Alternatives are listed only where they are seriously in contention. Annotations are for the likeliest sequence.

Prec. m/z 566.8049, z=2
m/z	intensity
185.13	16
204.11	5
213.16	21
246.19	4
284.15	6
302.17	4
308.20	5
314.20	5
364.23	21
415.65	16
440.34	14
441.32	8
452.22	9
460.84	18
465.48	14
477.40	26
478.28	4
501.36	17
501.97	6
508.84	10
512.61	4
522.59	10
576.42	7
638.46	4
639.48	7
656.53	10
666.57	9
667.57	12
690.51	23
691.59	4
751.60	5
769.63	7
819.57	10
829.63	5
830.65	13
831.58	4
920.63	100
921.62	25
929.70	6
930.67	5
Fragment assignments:
364.23	y3 +C(+57.02)GK
477.40	y4 +I
576.42	y5 +V
690.51	y6 +N
819.57	y7 +E
920.63	y8 +T
460.84	y8²⁺
213.16	b2 +IV
314.20	b3 +T
656.53	b6 +ENV
769.63	b7 +I
929.70	b8 +C(+57.02)
501.36	y9-H2O²⁺
638.46	b6-H2O
639.48	b6-NH3
751.60	b7-H2O
478.28	y4+i
691.59	y6+i
921.62	y8+i
Plausible peptides: {"IVTENVIC(+57.02)GK": "confident"}
Error: -0.5 ppm
Bonds covered: 7 of 9
Precursor neutral mass: 1131.595 Da

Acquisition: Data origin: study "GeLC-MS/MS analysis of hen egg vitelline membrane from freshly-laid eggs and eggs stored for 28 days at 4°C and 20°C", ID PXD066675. Species of origin: Gallus gallus. Conditions of this sample: strain: Lohmann Tradition laying hens; material: egg vitelline membrane; time: 28 days storage; treatment: storage at 20 °C. Cleaved with trypsin. Analysis was carried out on LTQ Orbitrap Velos. MS2 resolution: low (0.5 m/z tolerance).